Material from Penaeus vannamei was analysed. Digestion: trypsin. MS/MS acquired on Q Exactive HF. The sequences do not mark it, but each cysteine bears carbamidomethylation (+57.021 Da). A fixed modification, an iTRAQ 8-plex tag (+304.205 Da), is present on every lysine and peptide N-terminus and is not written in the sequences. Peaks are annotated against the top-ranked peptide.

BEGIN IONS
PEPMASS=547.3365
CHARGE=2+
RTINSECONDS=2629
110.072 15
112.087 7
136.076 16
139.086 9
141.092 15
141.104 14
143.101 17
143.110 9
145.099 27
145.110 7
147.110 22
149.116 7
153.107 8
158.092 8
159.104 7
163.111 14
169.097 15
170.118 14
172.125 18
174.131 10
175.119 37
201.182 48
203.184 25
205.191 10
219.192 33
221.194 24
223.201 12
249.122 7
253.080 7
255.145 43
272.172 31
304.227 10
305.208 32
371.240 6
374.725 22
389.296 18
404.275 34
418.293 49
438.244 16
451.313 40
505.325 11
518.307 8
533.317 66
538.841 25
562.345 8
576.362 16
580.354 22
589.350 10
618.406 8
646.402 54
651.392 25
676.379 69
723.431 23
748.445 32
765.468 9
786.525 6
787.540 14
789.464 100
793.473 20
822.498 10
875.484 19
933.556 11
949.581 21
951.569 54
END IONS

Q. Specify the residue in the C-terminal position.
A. R, arginine.

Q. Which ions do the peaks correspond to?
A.
y1 +R: 175.12
y2 +P: 272.17
y3 +V: 371.24
y4 +F: 518.31
y5 +A: 589.35
y6 +S: 676.38
b1 +I: 418.29
b2 +S: 505.33
b3 +A: 576.36
b4 +F: 723.43
b5 +V: 822.50
y1-NH3: 158.09
y2-NH3: 255.15
imm(R-NH3): 112.09

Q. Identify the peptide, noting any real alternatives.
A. ISAFVPR, 99%

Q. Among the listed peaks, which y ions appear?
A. y1, y2, y3, y4, y5 and y6.

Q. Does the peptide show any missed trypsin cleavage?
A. Missed cleavages: none.